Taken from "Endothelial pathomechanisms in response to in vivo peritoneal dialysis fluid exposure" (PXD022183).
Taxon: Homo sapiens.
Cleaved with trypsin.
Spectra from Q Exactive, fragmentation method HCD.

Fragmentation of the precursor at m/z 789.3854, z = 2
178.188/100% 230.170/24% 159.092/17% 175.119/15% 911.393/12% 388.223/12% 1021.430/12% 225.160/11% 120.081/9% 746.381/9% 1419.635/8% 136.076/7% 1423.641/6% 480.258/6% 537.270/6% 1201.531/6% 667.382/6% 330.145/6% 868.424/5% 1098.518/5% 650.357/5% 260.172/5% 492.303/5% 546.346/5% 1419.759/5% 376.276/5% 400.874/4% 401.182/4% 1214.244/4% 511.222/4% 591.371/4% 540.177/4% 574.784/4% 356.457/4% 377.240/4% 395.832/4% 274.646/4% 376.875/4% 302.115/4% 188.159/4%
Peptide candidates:
* [+229.1629]-FC[+57.0215]IW[+31.9898]TESAFR - 90%
Modified residues: a TMT 6/10/11-plex tag on the N-terminus, carbamidomethylation on C2 and dioxidation on W4
Chemical formula: C69[13C]4H105N16[15N]O20S
Mass error: +1.0 ppm
Backbone bonds with an ion: 6 of 9
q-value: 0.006
Source protein: Large ribosomal subunit protein uL4 (RPL4, P36578)
Position in protein: 249-258
Protein's organism: Homo sapiens
Precursor neutral mass: 1576.756 Da
Stretches of unproven order: T5-E6, S7-F9
Ions assigned: 120.081 imm. F; 159.092 imm. W; 175.119 y1; 230.170 intact tag; 377.240 b1; 480.258 y4; 537.270 b2; 650.357 b3; 868.424 b4; 911.393 y7-NH3; 1098.518 b6; 1201.531 y9